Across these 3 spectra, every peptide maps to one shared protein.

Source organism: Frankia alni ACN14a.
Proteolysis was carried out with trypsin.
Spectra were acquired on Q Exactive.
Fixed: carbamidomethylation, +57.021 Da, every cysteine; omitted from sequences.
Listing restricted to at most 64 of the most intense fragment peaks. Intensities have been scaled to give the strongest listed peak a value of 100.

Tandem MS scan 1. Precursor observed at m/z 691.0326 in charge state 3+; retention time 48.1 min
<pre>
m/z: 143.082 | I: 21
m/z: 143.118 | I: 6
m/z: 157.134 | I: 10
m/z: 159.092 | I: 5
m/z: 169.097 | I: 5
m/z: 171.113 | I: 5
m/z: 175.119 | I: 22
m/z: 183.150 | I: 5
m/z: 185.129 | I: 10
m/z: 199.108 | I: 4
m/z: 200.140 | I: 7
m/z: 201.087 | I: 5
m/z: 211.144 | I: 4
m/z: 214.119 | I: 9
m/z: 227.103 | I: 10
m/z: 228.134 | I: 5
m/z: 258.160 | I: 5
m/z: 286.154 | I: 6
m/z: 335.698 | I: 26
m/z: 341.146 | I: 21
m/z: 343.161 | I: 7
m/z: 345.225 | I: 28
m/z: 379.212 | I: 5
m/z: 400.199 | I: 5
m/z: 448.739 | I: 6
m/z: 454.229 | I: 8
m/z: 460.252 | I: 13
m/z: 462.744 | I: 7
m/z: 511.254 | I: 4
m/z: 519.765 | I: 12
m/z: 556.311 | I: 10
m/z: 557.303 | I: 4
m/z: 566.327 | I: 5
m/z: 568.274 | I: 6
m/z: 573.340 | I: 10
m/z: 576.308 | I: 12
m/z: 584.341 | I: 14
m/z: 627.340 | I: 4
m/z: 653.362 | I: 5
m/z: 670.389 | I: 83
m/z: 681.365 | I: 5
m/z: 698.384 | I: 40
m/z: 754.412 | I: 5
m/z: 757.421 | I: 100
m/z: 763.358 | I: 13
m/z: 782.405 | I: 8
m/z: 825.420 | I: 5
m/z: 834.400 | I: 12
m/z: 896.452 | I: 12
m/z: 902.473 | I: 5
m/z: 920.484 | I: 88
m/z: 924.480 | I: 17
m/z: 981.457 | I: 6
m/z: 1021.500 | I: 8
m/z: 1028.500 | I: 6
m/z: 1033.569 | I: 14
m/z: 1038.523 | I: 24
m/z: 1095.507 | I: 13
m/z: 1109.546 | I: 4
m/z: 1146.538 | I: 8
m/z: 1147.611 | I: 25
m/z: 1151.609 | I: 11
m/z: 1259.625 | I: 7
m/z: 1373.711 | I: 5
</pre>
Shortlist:
- AAAEKINPENLYSPLDAVR (99%)
Peak identities: 757.421: y7, 920.484: y8, 670.389: y6, 698.384: b7, 345.225: y3, 335.698: y6^2, 1147.611: y10, 1038.523: b10, 175.119: y1, 143.082: b2, 341.146: int NPE, 924.480: b9, 1033.569: y9, 584.341: b6, 460.252: y4, 576.308: b11^2, 519.765: b10^2, 1151.609: b11, 227.103: int PE, 556.311: y5-17, 573.340: y5, 214.119: b3, 1021.500: b10-17, 454.229: b5-17, 200.140: int IN-28, 343.161: b4, 462.744: b9^2, 1259.625: y11-17, 143.118: int AV-28, 902.473: y8-18, 653.362: y6-17, 228.134: int IN, 379.212: y7^2, 1373.711: y12, 201.087: int AE, 171.113: int AV, 566.327: b6-18, 183.150: int PL-28, 211.144: int PL, 199.108: int PE-28, 511.254: b10-17^2

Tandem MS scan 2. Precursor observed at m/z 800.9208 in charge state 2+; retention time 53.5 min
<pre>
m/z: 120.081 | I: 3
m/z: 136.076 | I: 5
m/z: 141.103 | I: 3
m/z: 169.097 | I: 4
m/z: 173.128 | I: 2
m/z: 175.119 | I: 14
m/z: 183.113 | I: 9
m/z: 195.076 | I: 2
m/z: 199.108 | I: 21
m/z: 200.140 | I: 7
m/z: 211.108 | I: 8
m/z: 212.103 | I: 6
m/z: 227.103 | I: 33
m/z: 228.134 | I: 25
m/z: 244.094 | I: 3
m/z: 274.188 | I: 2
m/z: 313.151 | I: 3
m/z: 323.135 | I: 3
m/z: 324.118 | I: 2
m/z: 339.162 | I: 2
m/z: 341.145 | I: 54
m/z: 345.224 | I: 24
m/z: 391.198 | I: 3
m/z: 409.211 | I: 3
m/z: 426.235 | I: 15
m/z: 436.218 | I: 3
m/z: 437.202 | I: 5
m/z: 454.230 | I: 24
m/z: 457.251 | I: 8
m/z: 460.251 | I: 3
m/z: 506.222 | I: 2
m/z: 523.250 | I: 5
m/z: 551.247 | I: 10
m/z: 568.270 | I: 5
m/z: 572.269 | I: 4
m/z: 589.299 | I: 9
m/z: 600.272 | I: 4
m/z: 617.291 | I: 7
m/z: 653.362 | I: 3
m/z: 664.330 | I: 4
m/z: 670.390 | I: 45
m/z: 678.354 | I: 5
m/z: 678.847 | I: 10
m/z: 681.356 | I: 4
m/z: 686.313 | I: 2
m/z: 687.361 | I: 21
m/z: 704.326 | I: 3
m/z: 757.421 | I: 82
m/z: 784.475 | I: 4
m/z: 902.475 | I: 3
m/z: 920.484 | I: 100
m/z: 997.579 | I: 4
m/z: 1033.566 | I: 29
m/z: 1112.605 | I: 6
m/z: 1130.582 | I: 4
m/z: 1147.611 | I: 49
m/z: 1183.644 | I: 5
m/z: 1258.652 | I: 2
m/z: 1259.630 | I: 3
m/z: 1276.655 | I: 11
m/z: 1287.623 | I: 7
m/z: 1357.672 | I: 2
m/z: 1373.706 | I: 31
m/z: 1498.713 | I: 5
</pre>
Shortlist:
- INPENLYSPLDAVR (99%)
Peak identities: 920.484: y8, 757.421: y7, 341.145: int NPE, 1147.611: y10, 670.390: y6, 227.103: int PE, 1373.706: y12, 1033.566: y9, 228.134: b2, 345.224: y3, 454.230: b4, 199.108: int PE-28, 687.361: y12^2, 426.235: a4, 175.119: y1, 1276.655: y11, 551.247: b5-17, 678.847: y12-17^2, 211.108: b2-17, 200.140: a2, 617.291: int PENLY, 212.103: int NP, 136.076: Imm-Y, 568.270: b5, 678.354: y12-18^2, 437.202: b4-17, 681.356: b6, 1130.582: y10-17, 664.330: b6-17, 460.251: y4, 704.326: int PENLYS, 244.094: int EN, 653.362: y6-17, 323.135: int NPE-18, 436.218: b4-18, 1259.630: y11-17, 391.198: int NLY, 902.475: y8-18, 1258.652: y11-18, 274.188: y2

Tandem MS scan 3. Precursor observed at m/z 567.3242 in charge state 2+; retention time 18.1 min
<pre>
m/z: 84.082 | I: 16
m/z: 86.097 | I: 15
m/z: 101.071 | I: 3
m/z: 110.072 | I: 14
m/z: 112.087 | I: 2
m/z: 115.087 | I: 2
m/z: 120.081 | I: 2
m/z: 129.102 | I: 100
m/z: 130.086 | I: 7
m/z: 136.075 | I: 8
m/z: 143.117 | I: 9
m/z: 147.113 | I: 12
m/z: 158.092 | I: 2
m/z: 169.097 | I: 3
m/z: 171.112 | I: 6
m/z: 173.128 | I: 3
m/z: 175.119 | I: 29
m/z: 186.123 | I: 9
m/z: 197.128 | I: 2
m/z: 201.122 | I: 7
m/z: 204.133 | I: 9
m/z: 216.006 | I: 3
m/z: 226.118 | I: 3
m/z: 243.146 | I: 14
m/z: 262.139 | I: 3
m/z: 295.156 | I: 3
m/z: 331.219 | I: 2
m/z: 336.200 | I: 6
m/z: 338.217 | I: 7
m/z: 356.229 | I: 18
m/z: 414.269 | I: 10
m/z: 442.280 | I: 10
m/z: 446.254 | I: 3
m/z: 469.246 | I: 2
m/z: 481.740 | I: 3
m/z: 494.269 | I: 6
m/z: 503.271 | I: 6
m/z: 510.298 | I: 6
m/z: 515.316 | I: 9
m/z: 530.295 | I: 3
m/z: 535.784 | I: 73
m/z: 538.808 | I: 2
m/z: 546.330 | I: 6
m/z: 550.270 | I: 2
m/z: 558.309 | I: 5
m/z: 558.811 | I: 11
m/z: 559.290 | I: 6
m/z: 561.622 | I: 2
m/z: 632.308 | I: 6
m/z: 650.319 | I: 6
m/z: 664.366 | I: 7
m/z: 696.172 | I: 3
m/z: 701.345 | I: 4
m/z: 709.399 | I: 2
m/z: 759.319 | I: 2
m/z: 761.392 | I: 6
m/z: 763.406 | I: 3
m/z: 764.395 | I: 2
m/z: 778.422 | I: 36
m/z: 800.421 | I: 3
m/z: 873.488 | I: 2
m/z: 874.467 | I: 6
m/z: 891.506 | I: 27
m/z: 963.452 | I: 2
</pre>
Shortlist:
- GGKINFRVDK (99%)
Peak identities: 129.102: y1-18, 778.422: y6, 891.506: y7, 356.229: b4, 84.082: Imm-K-17, 86.097: Imm-L/I, 243.146: b3, 147.113: y1, 558.811: prec-17^2, 338.217: b4-18, 664.366: y5, 130.086: y1-17, 494.269: b9^2, 761.392: y6-17, 874.467: y7-17, 510.298: y8^2, 558.309: prec-18^2, 262.139: y2, 226.118: b3-17, 446.254: y7^2, 530.295: y9-17^2, 873.488: y7-18, 112.087: Imm-R-17, 538.808: y9^2, 120.081: Imm-F

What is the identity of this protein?
Large ribosomal subunit protein uL1 (rplA, Q0RRT5).

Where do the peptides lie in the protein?
AAAEKINPENLYSPLDAVR (9-27), INPENLYSPLDAVR (14-27), GGKINFRVDK (157-166).

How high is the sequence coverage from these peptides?
covered=29; length=238 residues; coverage=12%